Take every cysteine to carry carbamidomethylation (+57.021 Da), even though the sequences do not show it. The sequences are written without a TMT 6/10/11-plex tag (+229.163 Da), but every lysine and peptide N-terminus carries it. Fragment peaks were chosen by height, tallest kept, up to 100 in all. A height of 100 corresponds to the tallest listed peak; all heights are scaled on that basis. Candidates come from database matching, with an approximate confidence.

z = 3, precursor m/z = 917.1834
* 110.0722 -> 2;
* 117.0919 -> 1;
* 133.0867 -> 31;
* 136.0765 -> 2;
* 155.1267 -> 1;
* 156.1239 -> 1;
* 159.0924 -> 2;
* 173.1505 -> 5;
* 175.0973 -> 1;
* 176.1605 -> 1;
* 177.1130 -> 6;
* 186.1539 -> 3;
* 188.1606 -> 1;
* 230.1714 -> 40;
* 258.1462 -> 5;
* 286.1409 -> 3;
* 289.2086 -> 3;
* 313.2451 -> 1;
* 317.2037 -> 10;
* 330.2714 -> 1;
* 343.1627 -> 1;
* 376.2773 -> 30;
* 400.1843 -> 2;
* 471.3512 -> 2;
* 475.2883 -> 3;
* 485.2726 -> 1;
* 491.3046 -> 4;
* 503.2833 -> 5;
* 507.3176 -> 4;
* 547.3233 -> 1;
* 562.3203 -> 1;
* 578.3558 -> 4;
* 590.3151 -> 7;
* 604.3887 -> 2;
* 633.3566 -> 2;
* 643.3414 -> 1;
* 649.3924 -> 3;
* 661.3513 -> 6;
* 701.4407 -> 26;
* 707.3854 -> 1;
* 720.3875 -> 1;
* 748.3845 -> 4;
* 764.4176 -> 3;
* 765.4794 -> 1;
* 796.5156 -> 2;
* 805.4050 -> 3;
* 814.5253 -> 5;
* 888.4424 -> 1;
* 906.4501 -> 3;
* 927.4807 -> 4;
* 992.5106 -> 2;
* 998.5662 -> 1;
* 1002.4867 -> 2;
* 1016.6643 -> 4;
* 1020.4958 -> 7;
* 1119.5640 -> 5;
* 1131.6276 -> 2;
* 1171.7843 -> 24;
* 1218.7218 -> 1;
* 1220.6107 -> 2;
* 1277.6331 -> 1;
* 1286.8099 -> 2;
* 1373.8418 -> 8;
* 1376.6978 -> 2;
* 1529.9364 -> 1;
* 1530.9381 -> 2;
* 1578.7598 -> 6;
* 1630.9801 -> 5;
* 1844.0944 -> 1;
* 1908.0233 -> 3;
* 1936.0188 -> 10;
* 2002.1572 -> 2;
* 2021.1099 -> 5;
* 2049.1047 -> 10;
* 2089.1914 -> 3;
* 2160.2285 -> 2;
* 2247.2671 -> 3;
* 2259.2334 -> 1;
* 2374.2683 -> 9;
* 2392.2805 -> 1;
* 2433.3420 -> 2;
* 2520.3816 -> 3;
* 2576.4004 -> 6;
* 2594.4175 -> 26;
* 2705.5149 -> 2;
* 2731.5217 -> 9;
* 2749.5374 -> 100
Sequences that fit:
#1 SWSASGTNVTGVSDKLPLDK, 99%
Mods: only the fixed ones; Monoisotopic mass: 2748.5266 Da; Error: +0.6 ppm; Matched intensity: 73%; Backbone bonds with an ion: 19 of 19; Neutral mass: 2748.528 Da
Fragment matches:
mz,ion
159.0924,Imm-W
230.1714,whole tag
258.1462,internal-VTG
289.2086,a1
317.2037,b1
376.2773,y1
471.3512,internal-KL
475.2883,a2
485.2726,b2-H2O
491.3046,y2
503.2833,b2
562.3203,a3
590.3151,b3
604.3887,y3
633.3566,a4
643.3414,b4-H2O
661.3513,b4
701.4407,y4
720.3875,a5
748.3845,b5
796.5156,y5-H2O
805.4050,b6
814.5253,y5
888.4424,b7-H2O
906.4501,b7
1002.4867,b8-H2O
1020.4958,b8
1119.5640,b9
1171.7843,y6
1220.6107,b10
1277.6331,b11
1286.8099,y7
1373.8418,y8
1376.6978,b12
1529.9364,y10
1530.9381,y10 isotope
1578.7598,b14
1630.9801,y11
1844.0944,y13
1908.0233,a15
1936.0188,b15
2002.1572,y15
2021.1099,a16
2049.1047,b16
2089.1914,y16
2160.2285,y17
2247.2671,y18
2259.2334,b18
2374.2683,b19
2433.3420,y19
2749.5374,precursor

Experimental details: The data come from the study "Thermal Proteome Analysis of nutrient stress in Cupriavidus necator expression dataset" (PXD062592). Sample origin: Cupriavidus necator H16. Peptides were generated by digestion with trypsin. Instrument of acquisition: Q Exactive. Charge deconvolution was applied to those fragments whose charge was readable.